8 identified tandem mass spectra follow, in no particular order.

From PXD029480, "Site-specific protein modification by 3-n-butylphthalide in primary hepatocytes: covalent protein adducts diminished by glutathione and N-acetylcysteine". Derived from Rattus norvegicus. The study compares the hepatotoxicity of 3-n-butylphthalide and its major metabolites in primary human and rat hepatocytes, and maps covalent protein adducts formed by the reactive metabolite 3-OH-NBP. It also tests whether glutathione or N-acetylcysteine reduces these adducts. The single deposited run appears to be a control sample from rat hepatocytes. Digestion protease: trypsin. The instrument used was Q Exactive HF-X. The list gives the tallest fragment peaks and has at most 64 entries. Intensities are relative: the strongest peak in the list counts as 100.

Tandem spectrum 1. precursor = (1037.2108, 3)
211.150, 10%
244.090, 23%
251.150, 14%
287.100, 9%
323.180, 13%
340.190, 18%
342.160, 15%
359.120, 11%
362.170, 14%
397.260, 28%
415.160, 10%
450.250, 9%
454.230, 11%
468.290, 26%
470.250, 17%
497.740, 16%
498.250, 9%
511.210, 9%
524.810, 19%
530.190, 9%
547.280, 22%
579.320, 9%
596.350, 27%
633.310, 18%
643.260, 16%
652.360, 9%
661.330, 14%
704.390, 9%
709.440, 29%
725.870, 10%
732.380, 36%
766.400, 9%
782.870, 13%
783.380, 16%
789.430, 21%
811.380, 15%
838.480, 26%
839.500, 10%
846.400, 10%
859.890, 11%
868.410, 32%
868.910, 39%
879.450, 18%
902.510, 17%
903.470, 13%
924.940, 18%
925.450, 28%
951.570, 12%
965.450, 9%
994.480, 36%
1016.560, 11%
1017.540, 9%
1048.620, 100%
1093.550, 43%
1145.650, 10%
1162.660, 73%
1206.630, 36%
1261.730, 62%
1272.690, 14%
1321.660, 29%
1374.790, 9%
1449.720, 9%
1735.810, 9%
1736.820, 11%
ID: KGHFYVFDVLDQDGNIVNPLEIQAHLK (0.99)
Modified residues: none; Calculated monoisotopic mass: 3108.6033 Da; Mass error: +2.3 ppm; Backbone bonds with an ion: 22 of 26; Species: Rattus norvegicus; Residues whose order the peaks leave open: K1-H3, H25-K27
Ion assignments:
251.150: internal-HL
287.100: internal-DGN
323.180: b(3)
359.120: internal-DQD
362.170: internal-VFD
397.260: y(3)
415.160: internal-QDGN
454.230: internal-NPLE
468.290: y(4)
470.250: b(4)
497.740: b(8)^2
524.810: y(9)^2
547.280: b(9)^2
579.320: y(5)-17
596.350: y(5)
633.310: b(5)
661.330: b(11)^2
704.390: a(6)
709.440: y(6)
732.380: b(6)
782.870: b(13)^2
811.380: b(14)^2
838.480: y(7)
859.890: b(15)-17^2
868.410: b(15)^2
868.910: b(15)^2+i
879.450: b(7)
924.940: b(16)^2
925.450: b(16)^2+i
951.570: y(8)
994.480: b(8)
1048.620: y(9)
1093.550: b(9)
1145.650: y(10)-17
1162.660: y(10)
1206.630: b(10)
1261.730: y(11)
1321.660: b(11)
1374.790: y(12)
1449.720: b(12)
1735.810: b(15)
1736.820: b(15)+i

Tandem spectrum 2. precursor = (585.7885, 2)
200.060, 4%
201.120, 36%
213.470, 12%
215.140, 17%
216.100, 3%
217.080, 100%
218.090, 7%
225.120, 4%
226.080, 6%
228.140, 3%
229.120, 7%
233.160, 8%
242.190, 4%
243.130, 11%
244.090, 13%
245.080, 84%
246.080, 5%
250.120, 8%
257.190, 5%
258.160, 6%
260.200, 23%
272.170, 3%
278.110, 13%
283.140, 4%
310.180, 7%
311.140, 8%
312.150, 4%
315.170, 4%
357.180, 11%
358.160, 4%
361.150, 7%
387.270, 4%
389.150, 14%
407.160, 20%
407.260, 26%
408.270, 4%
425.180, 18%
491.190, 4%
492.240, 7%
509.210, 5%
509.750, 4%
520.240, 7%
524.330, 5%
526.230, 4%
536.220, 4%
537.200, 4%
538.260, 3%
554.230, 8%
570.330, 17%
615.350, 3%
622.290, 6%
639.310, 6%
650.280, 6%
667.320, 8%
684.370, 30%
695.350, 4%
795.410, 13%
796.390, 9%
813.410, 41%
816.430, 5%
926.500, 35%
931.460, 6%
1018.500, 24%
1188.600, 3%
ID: DELENYFIK (0.99)
Modified residues: none; Calculated monoisotopic mass: 1169.5605 Da; Mass error: +1.7 ppm; Backbone bonds with an ion: 6 of 8; Residues whose order the peaks leave open: D1-E2, I8-K9
Ion assignments:
217.080: a(2)
245.080: b(2)
260.200: y(2)
311.140: internal-YF
358.160: b(3)
407.260: y(3)
425.180: internal-NYF
520.240: internal-LENY
570.330: y(4)
684.370: y(5)
795.410: y(6)-18
796.390: y(6)-17
813.410: y(6)
926.500: y(7)

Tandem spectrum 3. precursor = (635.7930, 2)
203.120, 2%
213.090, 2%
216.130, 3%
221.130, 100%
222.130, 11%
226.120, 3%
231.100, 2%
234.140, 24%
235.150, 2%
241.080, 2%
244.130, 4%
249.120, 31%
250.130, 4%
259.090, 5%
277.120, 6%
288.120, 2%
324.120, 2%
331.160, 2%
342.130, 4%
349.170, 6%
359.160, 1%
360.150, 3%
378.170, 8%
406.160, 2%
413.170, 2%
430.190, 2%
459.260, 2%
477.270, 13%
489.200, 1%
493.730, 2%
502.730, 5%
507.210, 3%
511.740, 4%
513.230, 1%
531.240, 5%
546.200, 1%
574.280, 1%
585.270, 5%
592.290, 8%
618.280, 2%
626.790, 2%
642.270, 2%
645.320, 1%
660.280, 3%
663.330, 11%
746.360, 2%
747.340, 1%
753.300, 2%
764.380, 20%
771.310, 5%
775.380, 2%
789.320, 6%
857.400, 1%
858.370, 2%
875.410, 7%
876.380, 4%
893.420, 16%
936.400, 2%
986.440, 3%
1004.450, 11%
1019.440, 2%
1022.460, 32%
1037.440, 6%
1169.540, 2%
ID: TFEETADKDSK (0.99)
Modified residues: none; Calculated monoisotopic mass: 1269.5725 Da; Mass error: -0.8 ppm; Backbone bonds with an ion: 9 of 10; Species: Rattus norvegicus; Residues whose order the peaks leave open: S10-K11
Ion assignments:
216.130: y(2)-18
221.130: a(2)
241.080: internal-EE-18
244.130: internal-DK
249.120: b(2)
259.090: internal-EE
277.120: internal-FE
288.120: internal-TAD
331.160: y(3)-18
349.170: y(3)
360.150: b(3)-18
378.170: b(3)
406.160: internal-FEE
430.190: internal-ADKD
459.260: y(4)-18
477.270: y(4)
489.200: b(4)-18
502.730: y(9)-18^2
507.210: b(4)
511.740: y(9)^2
574.280: y(5)-18
585.270: y(10)^2
592.290: y(5)
626.790: prec-18^2
645.320: y(6)-18
663.330: y(6)
746.360: y(7)-18
747.340: y(7)-17
764.380: y(7)
875.410: y(8)-18
876.380: y(8)-17
893.420: y(8)
1004.450: y(9)-18
1019.440: b(9)-18
1022.460: y(9)
1037.440: b(9)
1169.540: y(10)

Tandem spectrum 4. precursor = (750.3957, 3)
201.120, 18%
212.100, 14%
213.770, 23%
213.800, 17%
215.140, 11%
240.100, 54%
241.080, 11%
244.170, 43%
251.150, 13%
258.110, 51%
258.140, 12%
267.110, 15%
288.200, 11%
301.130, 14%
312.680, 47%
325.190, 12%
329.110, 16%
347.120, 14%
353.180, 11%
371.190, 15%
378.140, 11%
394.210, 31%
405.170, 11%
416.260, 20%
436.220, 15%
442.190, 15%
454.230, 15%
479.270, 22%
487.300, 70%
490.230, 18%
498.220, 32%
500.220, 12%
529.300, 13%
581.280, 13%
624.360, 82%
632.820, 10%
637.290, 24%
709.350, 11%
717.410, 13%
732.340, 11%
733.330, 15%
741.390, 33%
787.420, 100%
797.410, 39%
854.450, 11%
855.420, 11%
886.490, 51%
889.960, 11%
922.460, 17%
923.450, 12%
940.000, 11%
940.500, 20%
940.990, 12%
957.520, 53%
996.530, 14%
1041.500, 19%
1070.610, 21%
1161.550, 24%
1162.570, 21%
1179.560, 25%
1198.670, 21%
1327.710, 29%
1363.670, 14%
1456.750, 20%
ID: EQLTALHEEGALAVYHAQLR (0.99)
Modified residues: none; Calculated monoisotopic mass: 2248.1600 Da; Mass error: +2.3 ppm; Backbone bonds with an ion: 14 of 19; Species: Rattus norvegicus; Residues whose order the peaks leave open: E1-Q2, T4-L6, G10-A11, L19-R20
Ion assignments:
215.140: internal-LT
240.100: b(2)-18
241.080: b(2)-17
251.150: internal-LH
258.110: b(2)
267.110: internal-HE
288.200: y(2)
301.130: internal-YH
312.680: y(5)^2
353.180: b(3)-18
371.190: b(3)
394.210: y(6)^2
416.260: y(3)
454.230: b(4)-18
479.270: y(8)^2
487.300: y(4)
581.280: b(11)-18^2
624.360: y(5)
787.420: y(6)
797.410: y(14)^2
886.490: y(7)
922.460: b(8)
940.000: y(17)^2
940.500: y(8)-17
957.520: y(8)
996.530: y(18)^2
1070.610: y(9)
1161.550: b(11)-18
1179.560: b(11)
1198.670: y(11)
1327.710: y(12)
1363.670: b(13)
1456.750: y(13)

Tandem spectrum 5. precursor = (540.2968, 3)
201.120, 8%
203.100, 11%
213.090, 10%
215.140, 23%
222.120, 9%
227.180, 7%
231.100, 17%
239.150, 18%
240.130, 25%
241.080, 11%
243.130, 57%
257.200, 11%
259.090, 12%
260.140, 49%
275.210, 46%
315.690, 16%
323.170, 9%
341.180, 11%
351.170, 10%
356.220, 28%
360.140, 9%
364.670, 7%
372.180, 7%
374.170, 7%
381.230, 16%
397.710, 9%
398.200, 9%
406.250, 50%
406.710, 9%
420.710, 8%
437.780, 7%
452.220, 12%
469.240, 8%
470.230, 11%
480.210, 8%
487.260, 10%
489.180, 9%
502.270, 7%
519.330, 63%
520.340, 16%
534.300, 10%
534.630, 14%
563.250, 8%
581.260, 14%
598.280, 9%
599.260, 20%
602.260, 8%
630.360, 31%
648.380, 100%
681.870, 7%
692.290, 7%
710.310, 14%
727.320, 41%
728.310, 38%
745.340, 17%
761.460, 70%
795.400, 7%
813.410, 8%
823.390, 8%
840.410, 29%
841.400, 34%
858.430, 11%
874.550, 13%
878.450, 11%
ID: QKTEEELLEIMKK (0.99)
Modified residues: none; Calculated monoisotopic mass: 1617.8648 Da; Mass error: +2.4 ppm; Backbone bonds with an ion: 8 of 12; Species: Rattus norvegicus; Residues whose order the peaks leave open: Q1-K2, T3-E4
Ion assignments:
213.090: internal-TE-18
231.100: internal-TE
239.150: b(2)-18
240.130: b(2)-17
257.200: y(2)-18
275.210: y(2)
315.690: y(5)-18^2
341.180: b(3)-17
356.220: internal-ELL
360.140: internal-TEE
372.180: internal-EEL
381.230: y(6)^2
406.250: y(3)
420.710: b(7)-18^2
437.780: y(7)^2
469.240: b(4)-18
470.230: b(4)-17
487.260: b(4)
502.270: internal-EIMK
519.330: y(4)
534.300: prec-18^3
534.630: prec-17^3
598.280: b(5)-18
599.260: b(5)-17
630.360: y(5)-18
648.380: y(5)
681.870: y(11)^2
727.320: b(6)-18
728.310: b(6)-17
745.340: b(6)
761.460: y(6)
840.410: b(7)-18
841.400: b(7)-17
858.430: b(7)
874.550: y(7)

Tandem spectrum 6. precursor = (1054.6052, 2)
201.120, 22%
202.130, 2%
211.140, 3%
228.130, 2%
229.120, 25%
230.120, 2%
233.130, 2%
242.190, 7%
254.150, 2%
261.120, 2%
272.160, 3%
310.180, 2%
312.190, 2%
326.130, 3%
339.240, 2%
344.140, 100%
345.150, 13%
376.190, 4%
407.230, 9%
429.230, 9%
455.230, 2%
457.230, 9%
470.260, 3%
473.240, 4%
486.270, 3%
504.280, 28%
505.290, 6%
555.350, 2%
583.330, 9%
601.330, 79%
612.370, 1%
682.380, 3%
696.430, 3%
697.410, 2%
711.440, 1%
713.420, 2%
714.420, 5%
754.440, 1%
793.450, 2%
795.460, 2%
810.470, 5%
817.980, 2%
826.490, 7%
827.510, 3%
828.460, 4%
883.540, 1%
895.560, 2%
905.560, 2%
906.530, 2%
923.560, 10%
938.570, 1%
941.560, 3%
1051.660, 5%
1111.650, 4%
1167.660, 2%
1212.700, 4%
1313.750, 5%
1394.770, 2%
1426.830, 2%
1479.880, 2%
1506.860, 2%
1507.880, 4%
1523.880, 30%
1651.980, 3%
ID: DLDIKPITTGIINLPPPYK (0.99)
Modified residues: none; Calculated monoisotopic mass: 2107.1929 Da; Mass error: +1.4 ppm; Backbone bonds with an ion: 15 of 18; Residues whose order the peaks leave open: D1-L2, G10-I11, Y18-K19
Ion assignments:
201.120: a(2)
229.120: b(2)
254.150: internal-TGI-18
272.160: internal-TGI
310.180: y(2)
312.190: internal-PIT
326.130: b(3)-18
339.240: internal-IKP
344.140: b(3)
407.230: y(3)
455.230: internal-PPPY
457.230: b(4)
470.260: internal-PITTG
486.270: y(4)-18
504.280: y(4)
601.330: y(5)
682.380: b(6)
714.420: y(6)
754.440: b(14)^2
795.460: b(7)
817.980: y(15)-17^2
826.490: y(15)^2
828.460: y(7)
941.560: y(8)
1111.650: y(10)
1167.660: b(11)
1212.700: y(11)
1313.750: y(12)
1394.770: b(13)
1426.830: y(13)
1479.880: a(14)
1506.860: y(14)-17
1507.880: b(14)
1523.880: y(14)
1651.980: y(15)

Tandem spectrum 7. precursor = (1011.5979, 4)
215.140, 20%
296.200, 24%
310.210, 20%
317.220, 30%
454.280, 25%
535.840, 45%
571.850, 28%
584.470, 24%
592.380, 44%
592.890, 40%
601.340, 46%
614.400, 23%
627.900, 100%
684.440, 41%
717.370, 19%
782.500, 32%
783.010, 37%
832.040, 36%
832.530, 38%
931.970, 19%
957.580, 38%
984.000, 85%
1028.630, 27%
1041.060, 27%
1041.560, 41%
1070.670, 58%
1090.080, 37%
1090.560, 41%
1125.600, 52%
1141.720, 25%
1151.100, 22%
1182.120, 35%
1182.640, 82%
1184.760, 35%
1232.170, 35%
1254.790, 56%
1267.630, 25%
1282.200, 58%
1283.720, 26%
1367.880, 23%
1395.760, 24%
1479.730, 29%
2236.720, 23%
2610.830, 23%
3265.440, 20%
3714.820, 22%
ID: IIGFRLSLGILALLTVLAVLGVASRFLDEYLDFHVAK (0.90)
Modified residues: none; Calculated monoisotopic mass: 4042.3387 Da; Mass error: +5.9 ppm; Backbone bonds with an ion: 12 of 36; Residues whose order the peaks leave open: I1-G9, T15-L17, V19-L20, G21-D32, V35-K37
Ion assignments:
215.140: internal-LT
317.220: y(3)
454.280: y(4)
535.840: b(10)^2
592.380: b(11)^2
601.340: y(5)
627.900: b(12)^2
684.440: b(13)^2
782.500: b(15)-18^2
832.040: b(16)-18^2
832.530: b(16)-17^2
957.580: b(9)
984.000: y(17)^2
1070.670: b(10)
1090.080: y(19)^2
1125.600: y(20)^2
1254.790: b(12)
1282.200: y(23)^2
1367.880: b(13)
1479.730: y(12)-17

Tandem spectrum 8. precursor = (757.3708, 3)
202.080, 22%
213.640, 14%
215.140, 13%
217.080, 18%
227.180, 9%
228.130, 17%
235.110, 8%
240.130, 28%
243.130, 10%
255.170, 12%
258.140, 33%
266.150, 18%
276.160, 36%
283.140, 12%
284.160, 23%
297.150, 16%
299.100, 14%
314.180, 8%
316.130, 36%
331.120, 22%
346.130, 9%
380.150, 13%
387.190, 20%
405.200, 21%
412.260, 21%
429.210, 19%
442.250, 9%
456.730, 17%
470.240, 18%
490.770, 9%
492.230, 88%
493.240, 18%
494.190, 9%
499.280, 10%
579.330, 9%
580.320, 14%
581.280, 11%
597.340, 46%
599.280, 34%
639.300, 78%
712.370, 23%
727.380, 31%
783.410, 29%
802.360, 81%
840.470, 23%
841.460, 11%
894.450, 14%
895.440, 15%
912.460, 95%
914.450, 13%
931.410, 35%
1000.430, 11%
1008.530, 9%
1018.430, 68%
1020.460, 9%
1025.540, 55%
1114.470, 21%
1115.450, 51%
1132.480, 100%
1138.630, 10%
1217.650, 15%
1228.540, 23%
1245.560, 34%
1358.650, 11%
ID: GQKPSVWELLNSEYFSEEK (0.99)
Modified residues: none; Calculated monoisotopic mass: 2269.0903 Da; Mass error: +0.1 ppm; Backbone bonds with an ion: 13 of 18; Species: Rattus norvegicus; Residues whose order the peaks leave open: G1-K3, P4-V6, E18-K19
Ion assignments:
217.080: internal-SE
235.110: internal-FS
258.140: y(2)-18
266.150: internal-PSV-18
276.160: y(2)
284.160: internal-PSV
297.150: b(3)-17
314.180: b(3)
316.130: internal-WE
387.190: y(3)-18
405.200: y(3)
429.210: internal-WEL
456.730: b(8)^2
470.240: internal-PSVW
492.230: y(4)
494.190: internal-NSEY
579.330: b(6)-18
580.320: b(6)-17
597.340: b(6)
599.280: internal-PSVWE
639.300: y(5)
712.370: internal-PSVWEL
783.410: b(7)
802.360: y(6)
894.450: b(8)-18
895.440: b(8)-17
912.460: b(8)
931.410: y(7)
1000.430: y(8)-18
1008.530: b(9)-17
1018.430: y(8)
1025.540: b(9)
1114.470: y(9)-18
1115.450: y(9)-17
1132.480: y(9)
1138.630: b(10)
1228.540: y(10)-17
1245.560: y(10)
1358.650: y(11)